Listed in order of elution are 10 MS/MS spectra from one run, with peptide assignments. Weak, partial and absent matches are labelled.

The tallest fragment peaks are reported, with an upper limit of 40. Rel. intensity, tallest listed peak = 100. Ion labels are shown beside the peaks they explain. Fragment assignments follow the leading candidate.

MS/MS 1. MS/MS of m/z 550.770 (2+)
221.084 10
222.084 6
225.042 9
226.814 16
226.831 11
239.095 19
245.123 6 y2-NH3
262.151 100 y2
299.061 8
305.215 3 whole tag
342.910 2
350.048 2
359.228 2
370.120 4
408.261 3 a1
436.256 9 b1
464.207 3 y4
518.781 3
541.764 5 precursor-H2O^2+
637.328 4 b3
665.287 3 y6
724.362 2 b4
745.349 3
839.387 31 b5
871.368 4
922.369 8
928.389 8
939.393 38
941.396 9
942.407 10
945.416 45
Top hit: (+304.21)-MNSSDSR
How sure: outside chance, 30%
Could also be: anything else [favoured, 70%]

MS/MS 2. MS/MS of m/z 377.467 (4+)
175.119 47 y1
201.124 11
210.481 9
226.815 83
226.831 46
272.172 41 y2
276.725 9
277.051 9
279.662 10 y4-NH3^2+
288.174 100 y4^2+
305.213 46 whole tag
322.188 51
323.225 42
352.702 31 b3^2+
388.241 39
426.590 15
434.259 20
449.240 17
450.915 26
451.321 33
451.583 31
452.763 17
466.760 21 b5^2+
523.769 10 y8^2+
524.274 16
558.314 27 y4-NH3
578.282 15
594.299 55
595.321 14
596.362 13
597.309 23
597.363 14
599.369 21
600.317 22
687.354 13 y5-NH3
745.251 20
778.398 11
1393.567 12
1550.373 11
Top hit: (+304.21)-RENVEFRPR
How sure: favoured, 80%
Could also be: anything else [outside chance, 20%]

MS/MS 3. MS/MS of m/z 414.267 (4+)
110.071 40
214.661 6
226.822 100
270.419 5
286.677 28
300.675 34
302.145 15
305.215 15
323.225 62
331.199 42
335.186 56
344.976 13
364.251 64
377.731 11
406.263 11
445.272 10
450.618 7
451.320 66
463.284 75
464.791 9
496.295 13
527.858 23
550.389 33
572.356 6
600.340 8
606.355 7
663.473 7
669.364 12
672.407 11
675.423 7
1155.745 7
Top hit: no confident match

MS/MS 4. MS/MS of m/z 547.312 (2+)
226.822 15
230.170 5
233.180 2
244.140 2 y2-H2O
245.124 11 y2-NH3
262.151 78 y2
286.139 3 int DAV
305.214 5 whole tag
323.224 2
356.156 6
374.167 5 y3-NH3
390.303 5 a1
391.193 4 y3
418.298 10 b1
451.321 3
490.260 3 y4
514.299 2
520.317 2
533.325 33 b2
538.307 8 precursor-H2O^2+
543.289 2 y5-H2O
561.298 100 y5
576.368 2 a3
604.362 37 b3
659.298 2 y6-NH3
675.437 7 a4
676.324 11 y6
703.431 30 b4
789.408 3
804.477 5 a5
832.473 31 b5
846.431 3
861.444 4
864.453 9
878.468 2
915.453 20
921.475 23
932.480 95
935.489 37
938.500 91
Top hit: (+304.21)-LDAVESR
How sure: probable, 85%
Could also be: anything else [outside chance, 15%]
Modifications: a TMTpro tag on the N-terminus | Bonds covered: 5 of 6 | Species: Bdellovibrio bacteriovorus

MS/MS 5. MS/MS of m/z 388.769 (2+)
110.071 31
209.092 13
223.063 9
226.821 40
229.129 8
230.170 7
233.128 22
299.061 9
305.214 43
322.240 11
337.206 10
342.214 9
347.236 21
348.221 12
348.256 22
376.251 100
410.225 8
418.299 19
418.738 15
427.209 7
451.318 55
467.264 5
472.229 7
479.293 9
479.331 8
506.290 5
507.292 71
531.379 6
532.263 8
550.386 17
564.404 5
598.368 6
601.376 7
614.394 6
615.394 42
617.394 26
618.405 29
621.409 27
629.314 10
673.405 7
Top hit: unassigned

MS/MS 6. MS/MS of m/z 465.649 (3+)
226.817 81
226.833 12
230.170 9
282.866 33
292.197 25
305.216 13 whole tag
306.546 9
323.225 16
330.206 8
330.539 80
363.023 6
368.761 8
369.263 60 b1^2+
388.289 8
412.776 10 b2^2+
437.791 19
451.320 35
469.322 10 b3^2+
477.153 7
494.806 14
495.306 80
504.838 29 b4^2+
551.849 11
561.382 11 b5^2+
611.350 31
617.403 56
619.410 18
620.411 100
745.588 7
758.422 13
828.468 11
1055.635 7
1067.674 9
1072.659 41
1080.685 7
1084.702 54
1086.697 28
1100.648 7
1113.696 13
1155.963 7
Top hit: (+304.21)-K(+304.21)SLAIVR
How sure: uncertain, 50%
Could also be: anything else [uncertain, 50%]

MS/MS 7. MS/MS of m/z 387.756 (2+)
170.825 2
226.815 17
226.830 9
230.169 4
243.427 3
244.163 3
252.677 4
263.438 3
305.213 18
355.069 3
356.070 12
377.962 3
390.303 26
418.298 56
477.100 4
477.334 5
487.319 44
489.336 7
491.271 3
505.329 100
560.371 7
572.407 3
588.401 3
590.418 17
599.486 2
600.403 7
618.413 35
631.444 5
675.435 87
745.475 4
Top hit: unidentified

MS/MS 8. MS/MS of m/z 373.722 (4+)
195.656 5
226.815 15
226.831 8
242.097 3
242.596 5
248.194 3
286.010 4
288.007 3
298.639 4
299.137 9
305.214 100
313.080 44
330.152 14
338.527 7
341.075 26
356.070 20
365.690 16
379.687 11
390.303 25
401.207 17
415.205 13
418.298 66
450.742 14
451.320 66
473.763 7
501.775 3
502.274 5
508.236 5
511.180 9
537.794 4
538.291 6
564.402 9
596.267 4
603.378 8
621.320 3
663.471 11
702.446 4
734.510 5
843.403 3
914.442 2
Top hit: none found

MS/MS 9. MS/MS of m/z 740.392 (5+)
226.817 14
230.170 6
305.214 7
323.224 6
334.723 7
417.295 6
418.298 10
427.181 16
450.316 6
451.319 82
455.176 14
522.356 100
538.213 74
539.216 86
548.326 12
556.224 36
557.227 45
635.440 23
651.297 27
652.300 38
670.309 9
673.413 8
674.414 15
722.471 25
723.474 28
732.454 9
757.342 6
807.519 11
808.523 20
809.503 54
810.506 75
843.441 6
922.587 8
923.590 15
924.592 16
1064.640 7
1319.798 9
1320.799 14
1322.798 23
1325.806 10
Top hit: not identified

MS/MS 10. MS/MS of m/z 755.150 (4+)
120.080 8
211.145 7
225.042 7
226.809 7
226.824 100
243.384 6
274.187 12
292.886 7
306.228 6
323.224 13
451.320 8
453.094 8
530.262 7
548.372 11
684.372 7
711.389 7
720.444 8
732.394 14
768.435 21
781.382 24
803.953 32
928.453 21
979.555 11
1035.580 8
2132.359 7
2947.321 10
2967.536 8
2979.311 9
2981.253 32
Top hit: unknown

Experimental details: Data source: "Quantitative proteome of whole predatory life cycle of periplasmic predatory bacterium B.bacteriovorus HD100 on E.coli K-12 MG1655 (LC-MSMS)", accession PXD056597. Biological source: Bdellovibrio bacteriovorus HD100. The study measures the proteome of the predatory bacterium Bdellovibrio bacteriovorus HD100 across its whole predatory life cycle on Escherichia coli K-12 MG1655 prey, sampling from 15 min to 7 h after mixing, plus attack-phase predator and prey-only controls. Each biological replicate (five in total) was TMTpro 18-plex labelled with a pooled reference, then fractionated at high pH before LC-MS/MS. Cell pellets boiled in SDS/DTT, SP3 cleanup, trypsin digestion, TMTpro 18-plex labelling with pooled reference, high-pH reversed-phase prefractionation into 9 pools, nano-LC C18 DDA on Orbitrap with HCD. The proteins underwent trypsin digestion. For these measurements the instrument was Orbitrap Fusion Lumos.